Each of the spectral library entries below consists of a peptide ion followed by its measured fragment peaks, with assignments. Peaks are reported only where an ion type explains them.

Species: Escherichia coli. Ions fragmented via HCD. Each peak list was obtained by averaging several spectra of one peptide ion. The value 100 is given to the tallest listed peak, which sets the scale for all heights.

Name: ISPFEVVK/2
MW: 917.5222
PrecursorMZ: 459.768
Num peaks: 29
102.055 9 imm E
120.081 53 imm F
129.102 59 y1-H2O
130.086 37 y1-NH3
147.113 59 y1
157.097 8 SP-CO internal
173.128 100 a2
183.113 7 b2-H2O
185.092 8 SP internal
201.123 63 b2
217.133 45 PF-CO internal
229.118 21 EV internal
245.128 42 PF internal
246.181 24 y2
277.118 19 FE internal
345.250 17 y3
359.710 90 y6(2+)
374.171 77 PFE internal
376.186 20 FEV internal
403.227 5 y7(2+)
445.245 15 b4
456.282 5 y4-H2O
473.239 64 PFEV internal
474.236 12 PFEV internal M+1
474.294 20 y4
572.307 12 PFEVV internal
621.360 45 y5
718.413 67 y6
805.444 23 y7
Confidence: high, 99%

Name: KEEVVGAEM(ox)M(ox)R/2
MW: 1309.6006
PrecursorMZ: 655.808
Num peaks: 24
175.119 51 y1
240.135 44 b2-H2O
258.145 23 b2
358.163 10 EEV internal
369.177 11 b3-H2O
387.188 17 b3
458.262 16 a4
486.254 21 b4
557.331 12 a5
585.323 22 b5
623.809 100 precursor-CH4SO(2+)
646.795 13 precursor-H2O(2+)
647.298 19 precursor-NH3(2+)
662.293 51 y6-CH4SO
726.293 41 y6
761.361 45 y7-CH4SO
825.359 31 y7
860.429 22 y8-CH4SO
924.425 14 y8
925.465 19 b9-CH4SO
989.468 30 b9
1053.463 18 y9
1118.512 23 y10-CH4SO
1182.516 11 y10
Confidence: high, 99%

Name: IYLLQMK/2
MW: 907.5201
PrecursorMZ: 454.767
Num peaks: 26
84.045 6 imm Q-NH3
84.082 5 imm K-NH3
86.097 100 imm L/I
101.072 8 imm Q
104.054 3 imm M
129.103 12 y1-H2O
130.087 3 y1-NH3
136.076 41 imm Y
147.113 5 y1
199.181 4 LL-CO internal
227.176 3 LL internal
242.151 6 LQ internal
249.161 34 a2
260.108 1 QM internal
277.156 13 b2
278.155 10 y2
355.236 9 LLQ internal
388.203 6 y3-H2O
389.188 7 y3-NH3
390.243 2 b3
406.214 6 y3
486.278 1 LLQM internal
518.297 2 YLLQ internal
519.299 11 y4
632.383 22 y5
795.446 12 y6
Confidence: high, 99%